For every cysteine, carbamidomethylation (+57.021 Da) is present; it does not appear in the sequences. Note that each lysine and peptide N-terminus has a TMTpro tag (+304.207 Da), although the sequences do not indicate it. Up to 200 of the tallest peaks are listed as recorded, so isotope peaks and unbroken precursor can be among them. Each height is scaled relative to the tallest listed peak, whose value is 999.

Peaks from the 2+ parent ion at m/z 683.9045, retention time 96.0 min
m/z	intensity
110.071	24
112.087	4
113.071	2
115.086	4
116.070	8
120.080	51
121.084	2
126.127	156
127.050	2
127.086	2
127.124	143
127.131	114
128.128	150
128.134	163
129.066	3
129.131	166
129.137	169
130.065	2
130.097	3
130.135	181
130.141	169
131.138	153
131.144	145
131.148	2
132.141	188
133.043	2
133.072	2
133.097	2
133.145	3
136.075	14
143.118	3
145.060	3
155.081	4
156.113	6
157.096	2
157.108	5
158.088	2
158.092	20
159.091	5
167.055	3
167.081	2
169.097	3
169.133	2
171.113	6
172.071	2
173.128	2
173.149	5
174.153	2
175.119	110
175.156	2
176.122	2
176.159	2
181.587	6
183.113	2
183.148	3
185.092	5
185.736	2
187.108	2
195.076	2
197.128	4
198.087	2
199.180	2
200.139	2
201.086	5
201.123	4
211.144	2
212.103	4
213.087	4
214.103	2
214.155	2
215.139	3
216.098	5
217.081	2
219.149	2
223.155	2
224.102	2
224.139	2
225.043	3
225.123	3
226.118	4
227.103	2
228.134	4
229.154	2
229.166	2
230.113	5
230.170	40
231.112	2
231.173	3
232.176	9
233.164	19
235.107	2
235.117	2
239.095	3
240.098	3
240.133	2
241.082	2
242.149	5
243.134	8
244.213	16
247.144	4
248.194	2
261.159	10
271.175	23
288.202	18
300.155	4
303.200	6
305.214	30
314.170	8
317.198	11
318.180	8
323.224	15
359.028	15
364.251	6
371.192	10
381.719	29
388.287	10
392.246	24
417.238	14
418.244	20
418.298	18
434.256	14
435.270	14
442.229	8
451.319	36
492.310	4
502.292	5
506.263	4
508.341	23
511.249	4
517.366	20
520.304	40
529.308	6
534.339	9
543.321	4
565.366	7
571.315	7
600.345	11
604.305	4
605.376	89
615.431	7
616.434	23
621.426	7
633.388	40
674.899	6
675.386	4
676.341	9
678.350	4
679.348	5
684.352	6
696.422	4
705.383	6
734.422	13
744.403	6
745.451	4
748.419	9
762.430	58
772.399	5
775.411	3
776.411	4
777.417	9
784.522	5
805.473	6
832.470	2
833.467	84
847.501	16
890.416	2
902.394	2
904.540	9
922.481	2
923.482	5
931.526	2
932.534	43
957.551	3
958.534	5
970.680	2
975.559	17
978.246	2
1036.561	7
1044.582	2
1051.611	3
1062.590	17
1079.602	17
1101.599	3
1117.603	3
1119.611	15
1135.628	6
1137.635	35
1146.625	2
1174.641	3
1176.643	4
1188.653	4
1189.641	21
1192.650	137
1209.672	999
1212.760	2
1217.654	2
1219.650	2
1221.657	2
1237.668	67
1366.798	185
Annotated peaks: y1 +R at 175.119, y2 +L at 288.202, y3 +F at 435.270, y4 +V at 534.339, y5 +A at 605.376, y6 +E at 734.422, y7 +L at 847.501, y8 +Q at 975.559, b1 +S at 392.246, b2 +Q at 520.304, b3 +L at 633.388, b4 +E at 762.430, b5 +A at 833.467, b6 +V at 932.534, b7 +F at 1079.602, y1-H2O at 157.108, y1-NH3 at 158.092, y2-NH3 at 271.175, y3-NH3 at 418.244, y8-H2O at 957.551, y8-NH3 at 958.534, b2-H2O at 502.292, a1 at 364.251, a2 at 492.310, a5 at 805.473, a6 at 904.540, a7 at 1051.611, precursor-H2O++ at 674.899, precursor-NH3++ at 675.386, precursor at 1366.798, internal EAV at 300.155, internal LEA at 314.170, internal AVF at 318.180, internal QLE at 371.192, internal QLEA at 442.229, immonium R-NH3 at 112.087, immonium F at 120.080, cleaved tag at 305.214, reporter at 126.127, reporter at 127.124, reporter at 127.131, reporter at 128.128, reporter at 128.134, reporter at 129.131, reporter at 129.137, reporter at 130.135, reporter at 130.141, reporter at 131.138, reporter at 131.144, reporter at 131.148, reporter at 132.141, reporter at 133.145, immonium F isotope at 121.084, y1 isotope at 176.122
Ranking:
1. SQLEAVFLR, probability 0.99
Chemical formula: C56[13C]7H104N14[15N]2O17
Precursor error: +0.3 ppm
Bond coverage: 8 of 8
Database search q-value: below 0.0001
Protein's organism: Mus musculus
Precursor neutral mass: 1365.794 Da
Order taken from the database: none

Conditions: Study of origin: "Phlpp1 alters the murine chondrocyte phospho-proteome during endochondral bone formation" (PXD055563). The sample under study is from Mus musculus. Recorded for this sample: material: chondrocytes; extract: total protein (unenriched); fraction: 09. Cleavage enzyme: trypsin. Note that the instrument was Orbitrap Fusion Lumos.